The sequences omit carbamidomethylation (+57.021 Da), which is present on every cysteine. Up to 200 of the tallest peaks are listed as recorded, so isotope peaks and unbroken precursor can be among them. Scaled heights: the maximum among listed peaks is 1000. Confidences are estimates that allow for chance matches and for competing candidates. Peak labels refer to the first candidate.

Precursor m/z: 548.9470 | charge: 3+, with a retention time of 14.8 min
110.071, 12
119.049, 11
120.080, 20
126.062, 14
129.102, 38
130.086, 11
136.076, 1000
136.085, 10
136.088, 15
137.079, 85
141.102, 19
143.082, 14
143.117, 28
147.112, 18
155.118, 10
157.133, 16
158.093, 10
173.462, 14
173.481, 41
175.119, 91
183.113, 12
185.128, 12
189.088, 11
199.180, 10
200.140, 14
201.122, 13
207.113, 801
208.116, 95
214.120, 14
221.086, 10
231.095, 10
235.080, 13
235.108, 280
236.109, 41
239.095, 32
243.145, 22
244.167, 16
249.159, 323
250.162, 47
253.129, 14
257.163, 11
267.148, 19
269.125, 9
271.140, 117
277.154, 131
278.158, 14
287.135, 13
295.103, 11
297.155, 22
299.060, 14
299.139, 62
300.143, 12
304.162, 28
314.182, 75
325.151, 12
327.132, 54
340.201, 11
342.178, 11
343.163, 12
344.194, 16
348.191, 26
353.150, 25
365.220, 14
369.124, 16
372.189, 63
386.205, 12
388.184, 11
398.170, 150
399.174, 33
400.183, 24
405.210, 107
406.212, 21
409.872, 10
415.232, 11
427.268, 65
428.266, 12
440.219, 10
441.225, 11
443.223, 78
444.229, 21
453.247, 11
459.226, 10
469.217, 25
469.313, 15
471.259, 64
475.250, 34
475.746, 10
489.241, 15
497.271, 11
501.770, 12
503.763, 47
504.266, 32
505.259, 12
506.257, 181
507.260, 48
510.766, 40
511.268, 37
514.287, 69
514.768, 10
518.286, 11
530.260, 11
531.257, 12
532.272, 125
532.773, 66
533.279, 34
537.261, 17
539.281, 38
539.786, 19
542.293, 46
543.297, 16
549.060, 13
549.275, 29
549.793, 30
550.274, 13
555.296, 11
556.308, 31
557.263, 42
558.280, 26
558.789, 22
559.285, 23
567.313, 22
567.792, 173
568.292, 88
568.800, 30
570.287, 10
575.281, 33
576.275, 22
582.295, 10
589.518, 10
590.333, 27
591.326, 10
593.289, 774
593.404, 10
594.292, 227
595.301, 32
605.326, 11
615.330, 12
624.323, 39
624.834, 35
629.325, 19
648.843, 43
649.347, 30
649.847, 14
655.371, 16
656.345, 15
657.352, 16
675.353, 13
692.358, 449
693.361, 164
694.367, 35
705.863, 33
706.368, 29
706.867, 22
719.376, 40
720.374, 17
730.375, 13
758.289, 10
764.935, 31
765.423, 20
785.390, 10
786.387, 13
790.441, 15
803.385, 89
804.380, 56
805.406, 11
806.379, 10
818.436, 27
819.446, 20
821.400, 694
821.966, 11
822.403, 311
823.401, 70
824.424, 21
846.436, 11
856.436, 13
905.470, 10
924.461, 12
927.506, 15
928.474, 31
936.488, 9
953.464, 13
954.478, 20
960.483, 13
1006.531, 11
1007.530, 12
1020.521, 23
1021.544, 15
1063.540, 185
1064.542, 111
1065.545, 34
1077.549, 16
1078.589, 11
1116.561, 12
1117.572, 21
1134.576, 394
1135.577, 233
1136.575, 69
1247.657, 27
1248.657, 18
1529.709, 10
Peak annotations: y(1) (175.12) | y(2) (304.16) | y(3) (405.21) | y(4) (506.26) | y(5) (593.29) | y(6) (692.36) | y(7) (821.40) | y(8) (1063.54) | y(8)^2 (532.27) | y(9) (1134.58) | y(9)^2 (567.79) | y(10) (1247.66) | y(11)^2 (705.86) | b(2) (235.11) | b(3) (398.17) | b(5) (582.30) | b(6) (824.42) | b(7) (953.46) | b(9)^2 (570.29) | y(1)-NH3 (158.09) | y(2)-NH3 (287.14) | y(3)-NH3 (388.18) | y(5)-H2O (575.28) | y(7)-H2O (803.39) | y(9)-H2O (1116.56) | y(9)-H2O^2 (558.79) | y(10)-H2O^2 (615.33) | a(2) (207.11) | internal IA-CO (157.13) | internal IA (185.13) | internal ST (189.09) | internal TE (231.10) | internal YI-CO (249.16) | internal YI (277.15) | internal YY-CO (299.14) | internal AK[GG] (314.18) | internal YY (327.13) | internal K[GG]E-CO (344.19) | internal YIA (348.19) | internal K[GG]E (372.19) | internal IAK[GG] (427.27) | internal YYI (440.22) | internal AK[GG]E (443.22) | internal K[GG]EV-H2O (453.25) | internal K[GG]EV (471.26) | internal AK[GG]EV (542.29) | internal IAK[GG]E (556.31) | internal YIAK[GG] (590.33) | immonium Y (136.08) | immonium Y M+1 (137.08) | a(2) M+1 (208.12) | b(2) M+1 (236.11) | internal YI-CO M+1 (250.16) | internal YI M+1 (278.16) | internal YY-CO M+1 (300.14) | b(3) M+1 (399.17) | y(3) M+1 (406.21) | internal AK[GG]E M+1 (444.23) | y(4) M+1 (507.26) | y(8)^2 M+1 (532.77) | y(8)^2 M+2 (533.28) | internal AK[GG]EV M+1 (543.30) | y(9)-H2O^2 M+1 (559.29) | y(9)^2 M+1 (568.29) | y(5) M+1 (594.29) | y(5) M+2 (595.30) | y(6) M+1 (693.36) | y(6) M+2 (694.37) | y(11)^2 M+1 (706.37) | y(11)^2 M+2 (706.87) | y(7) M+1 (822.40) | y(7) M+2 (823.40) | y(8) M+1 (1064.54) | y(8) M+2 (1065.55) | y(9) M+1 (1135.58) | y(9) M+2 (1136.58) | y(10) M+1 (1248.66)
Sequence: AYYIAK[GG]EVSTTER, confident, 99%
Molecular formula: C72H113N19O25 | Theoretical neutral mass: 1643.8155 Da | Share of listed intensity explained: 79% | Bonds covered: 11 of 12 | Protein: FERM, ARHGEF and pleckstrin domain-containing protein 1 (Farp1, F8VPU2) | Species: Mus musculus | Residues the ladder does not order: A1-Y2

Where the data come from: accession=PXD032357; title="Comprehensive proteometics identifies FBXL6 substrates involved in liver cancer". Derived from Mus musculus. Digestion of the proteins employed trypsin. The spectra come from Orbitrap Fusion, and fragmentation was by HCD.